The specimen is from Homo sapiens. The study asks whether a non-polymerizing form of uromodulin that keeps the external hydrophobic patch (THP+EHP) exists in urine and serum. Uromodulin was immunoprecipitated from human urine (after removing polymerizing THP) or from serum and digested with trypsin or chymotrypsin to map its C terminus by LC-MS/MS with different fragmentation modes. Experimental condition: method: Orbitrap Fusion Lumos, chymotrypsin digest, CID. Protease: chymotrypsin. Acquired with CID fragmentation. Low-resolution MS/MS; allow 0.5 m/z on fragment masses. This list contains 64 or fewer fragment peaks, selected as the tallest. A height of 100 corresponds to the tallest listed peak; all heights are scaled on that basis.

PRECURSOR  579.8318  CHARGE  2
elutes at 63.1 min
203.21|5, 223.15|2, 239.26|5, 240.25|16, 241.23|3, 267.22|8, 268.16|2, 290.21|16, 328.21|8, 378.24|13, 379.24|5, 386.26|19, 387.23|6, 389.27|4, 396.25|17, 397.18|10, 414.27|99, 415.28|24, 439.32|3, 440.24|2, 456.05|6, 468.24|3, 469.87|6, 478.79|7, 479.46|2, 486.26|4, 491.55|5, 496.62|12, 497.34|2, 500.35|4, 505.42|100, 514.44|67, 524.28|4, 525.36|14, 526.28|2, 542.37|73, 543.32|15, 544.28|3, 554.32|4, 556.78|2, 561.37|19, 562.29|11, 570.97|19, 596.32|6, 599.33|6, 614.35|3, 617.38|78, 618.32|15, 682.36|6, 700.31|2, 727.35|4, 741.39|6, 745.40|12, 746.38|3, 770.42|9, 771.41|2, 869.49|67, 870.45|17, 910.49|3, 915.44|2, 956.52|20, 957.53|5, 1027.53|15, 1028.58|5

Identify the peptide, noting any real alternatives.
#1 KTALQPMVSAL, secure, 99%

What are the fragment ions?
mz,ion
203.21,y2
290.21,y3
389.27,y4
617.38,y6
745.40,y7
414.27,b4
542.37,b5
770.42,b7
869.49,b8
956.52,b9
1027.53,b10
514.44,b10^2
599.33,y6-H2O
727.35,y7-H2O
396.25,b4-H2O
524.28,b5-H2O
525.36,b5-NH3
505.42,b10-H2O^2
386.26,a4
570.97,parent-H2O^2
415.28,b4 M+1
526.28,b5-NH3 M+1
543.32,b5 M+1
618.32,y6 M+1
746.38,y7 M+1
771.41,b7 M+1
870.45,b8 M+1
957.53,b9 M+1
1028.58,b10 M+1